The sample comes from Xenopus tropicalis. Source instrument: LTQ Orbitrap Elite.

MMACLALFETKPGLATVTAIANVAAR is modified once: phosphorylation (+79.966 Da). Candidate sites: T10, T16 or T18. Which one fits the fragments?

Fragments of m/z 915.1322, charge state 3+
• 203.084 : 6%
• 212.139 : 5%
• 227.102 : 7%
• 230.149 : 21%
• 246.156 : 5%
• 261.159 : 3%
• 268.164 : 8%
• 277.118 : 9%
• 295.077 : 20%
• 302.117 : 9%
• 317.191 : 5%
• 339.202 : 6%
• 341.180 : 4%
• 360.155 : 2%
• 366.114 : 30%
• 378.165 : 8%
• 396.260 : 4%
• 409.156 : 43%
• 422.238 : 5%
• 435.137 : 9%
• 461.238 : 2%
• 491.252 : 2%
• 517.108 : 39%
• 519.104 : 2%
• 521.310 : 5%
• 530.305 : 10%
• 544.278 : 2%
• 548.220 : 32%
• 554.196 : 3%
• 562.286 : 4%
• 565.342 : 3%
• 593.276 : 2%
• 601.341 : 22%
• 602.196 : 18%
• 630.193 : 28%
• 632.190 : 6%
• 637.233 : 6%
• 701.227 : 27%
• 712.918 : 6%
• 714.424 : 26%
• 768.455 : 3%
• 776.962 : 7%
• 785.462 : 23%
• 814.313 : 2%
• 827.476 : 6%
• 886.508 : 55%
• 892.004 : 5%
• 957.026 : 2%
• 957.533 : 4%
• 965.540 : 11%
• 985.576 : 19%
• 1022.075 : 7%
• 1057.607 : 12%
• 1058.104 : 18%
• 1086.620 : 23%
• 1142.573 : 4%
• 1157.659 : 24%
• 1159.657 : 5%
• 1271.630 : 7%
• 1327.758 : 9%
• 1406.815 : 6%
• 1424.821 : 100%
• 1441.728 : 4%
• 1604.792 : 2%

The modified residue is T10: MMACLALFET[Phospho]KPGLATVTAIANVAAR. A fit to y11+ at 1086.620, y12+ at 1157.659 and y15+ at 1424.821 is obtained with T10 and not with T16. Ion(s) y9+ at 886.508, y12+ at 1157.659 and y15+ at 1424.821: match for T10, no match for T18.

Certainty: very strong, 98%
Assignments:
246.156,y2+
317.191,y3+
530.305,y5+
601.341,y6+
714.424,y7+
785.462,y8+
886.508,y9+
985.576,y10+
1086.620,y11+
1157.659,y12+
1327.758,y14+
1424.821,y15+
712.918,y15++
776.962,y16++
1406.815,y15-H2O+
203.084,internal MA
261.159,internal LF
268.164,internal PGL
277.118,internal FE
339.202,internal PGLA
396.260,internal KPGL
461.238,internal ALFE